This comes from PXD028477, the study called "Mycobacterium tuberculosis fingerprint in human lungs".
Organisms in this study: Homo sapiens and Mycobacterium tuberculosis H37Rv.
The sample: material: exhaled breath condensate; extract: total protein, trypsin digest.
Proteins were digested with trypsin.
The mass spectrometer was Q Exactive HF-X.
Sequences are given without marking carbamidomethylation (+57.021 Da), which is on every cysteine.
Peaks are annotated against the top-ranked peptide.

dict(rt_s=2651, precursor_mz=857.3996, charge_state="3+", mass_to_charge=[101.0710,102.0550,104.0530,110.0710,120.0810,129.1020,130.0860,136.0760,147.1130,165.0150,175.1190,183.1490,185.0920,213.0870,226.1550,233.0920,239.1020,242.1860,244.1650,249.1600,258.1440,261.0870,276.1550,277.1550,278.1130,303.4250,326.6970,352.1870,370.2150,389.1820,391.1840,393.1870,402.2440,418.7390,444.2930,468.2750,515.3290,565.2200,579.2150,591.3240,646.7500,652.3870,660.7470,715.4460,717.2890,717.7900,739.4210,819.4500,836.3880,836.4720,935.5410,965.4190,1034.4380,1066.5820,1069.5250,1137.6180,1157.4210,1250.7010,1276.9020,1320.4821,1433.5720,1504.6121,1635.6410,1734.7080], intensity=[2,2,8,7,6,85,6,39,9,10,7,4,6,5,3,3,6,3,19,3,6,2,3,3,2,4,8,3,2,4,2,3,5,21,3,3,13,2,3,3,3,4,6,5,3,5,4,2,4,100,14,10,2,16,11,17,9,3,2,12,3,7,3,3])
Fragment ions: nothing assigned
Peptide candidates: no confident match
Measured neutral mass: 2569.177 Da